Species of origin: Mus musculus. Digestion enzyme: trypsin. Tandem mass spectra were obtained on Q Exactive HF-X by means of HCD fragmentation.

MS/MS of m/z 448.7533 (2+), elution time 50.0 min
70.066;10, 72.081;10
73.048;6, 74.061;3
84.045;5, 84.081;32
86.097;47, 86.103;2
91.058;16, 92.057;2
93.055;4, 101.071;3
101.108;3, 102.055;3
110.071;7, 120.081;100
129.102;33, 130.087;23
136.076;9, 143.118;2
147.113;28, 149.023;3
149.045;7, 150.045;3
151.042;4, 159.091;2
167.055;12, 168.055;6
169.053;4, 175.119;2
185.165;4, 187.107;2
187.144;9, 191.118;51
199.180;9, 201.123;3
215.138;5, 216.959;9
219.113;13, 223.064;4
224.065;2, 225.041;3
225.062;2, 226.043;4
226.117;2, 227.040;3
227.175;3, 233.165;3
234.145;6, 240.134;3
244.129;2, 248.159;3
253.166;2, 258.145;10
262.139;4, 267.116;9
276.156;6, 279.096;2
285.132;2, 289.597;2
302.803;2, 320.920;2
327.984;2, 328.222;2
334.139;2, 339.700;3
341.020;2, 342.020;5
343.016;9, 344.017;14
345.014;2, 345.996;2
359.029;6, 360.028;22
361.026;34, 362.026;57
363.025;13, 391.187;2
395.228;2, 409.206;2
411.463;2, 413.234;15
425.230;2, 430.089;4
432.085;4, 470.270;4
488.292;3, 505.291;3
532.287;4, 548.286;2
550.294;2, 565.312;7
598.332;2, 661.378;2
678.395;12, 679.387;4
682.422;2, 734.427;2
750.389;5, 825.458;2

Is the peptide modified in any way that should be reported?
No modification to report.

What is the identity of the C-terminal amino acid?
Lysine, written K.

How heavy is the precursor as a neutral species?
The expression (m/z − 1.00728) × 2 evaluates to 895.492 Da.

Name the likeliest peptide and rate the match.
AFIRFDK [very strong]

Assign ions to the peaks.
y1 = 147.11 | y2 = 262.14 | y3 = 409.21 | y4 = 565.31 | y5 = 678.40 | y5^2+ = 339.70 | y6 = 825.46 | y6^2+ = 413.23 | b2 = 219.11 | b4 = 488.29 | b6 = 750.39 | y1-H2O = 129.10 | y1-NH3 = 130.09 | y2-H2O = 244.13 | y4-NH3 = 548.29 | a2 = 191.12 | internal IRFD = 532.29 | K-NH3 immonium = 84.08 | L/I immonium = 86.10 | K immonium = 101.11 | F immonium = 120.08

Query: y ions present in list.
y1, y2, y3, y4, y5 and y6.

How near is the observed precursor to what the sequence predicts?
+0.5 ppm, based on a calculated m/z of 448.7531.